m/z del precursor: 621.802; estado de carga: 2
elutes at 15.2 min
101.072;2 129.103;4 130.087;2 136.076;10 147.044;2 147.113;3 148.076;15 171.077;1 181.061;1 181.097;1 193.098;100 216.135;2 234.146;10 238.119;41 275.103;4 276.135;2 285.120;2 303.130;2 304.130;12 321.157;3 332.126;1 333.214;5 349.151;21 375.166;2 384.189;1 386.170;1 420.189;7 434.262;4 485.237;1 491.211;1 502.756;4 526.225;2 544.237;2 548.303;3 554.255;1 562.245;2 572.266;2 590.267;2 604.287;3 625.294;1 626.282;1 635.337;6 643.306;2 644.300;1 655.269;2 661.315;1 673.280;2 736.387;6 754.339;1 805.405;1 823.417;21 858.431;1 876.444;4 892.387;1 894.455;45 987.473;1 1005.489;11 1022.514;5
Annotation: [(101.07, "Q immonium"), (129.10, "y1-H2O"), (130.09, "y1-NH3"), (136.08, "Y immonium"), (147.11, "y1"), (193.10, "a1"), (216.14, "y2-H2O"), (234.15, "y2"), (285.12, "int. TSN-H2O"), (303.13, "int. TSN"), (321.16, "a2"), (332.13, "b2-NH3"), (333.21, "y3"), (349.15, "b2"), (420.19, "b3"), (434.26, "y4"), (502.76, "y10-H2O++"), (548.30, "y5"), (635.34, "y6"), (736.39, "y7"), (805.41, "y8-H2O"), (823.42, "y8"), (876.44, "y9-H2O"), (892.39, "b8-H2O"), (894.46, "y9"), (1005.49, "y10-NH3"), (1022.51, "y10")]
Call: [+57.0215]-YQASTSNTVSK
Estimated confidence: moderate, 80%

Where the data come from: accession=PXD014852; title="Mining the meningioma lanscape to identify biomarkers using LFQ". The sample derives from Homo sapiens. Sample details: material: brain tumor tissue; clinical group: meningioma. Proteins were subjected to digestion with trypsin. Instrument = Q Exactive; fragmentation = HCD.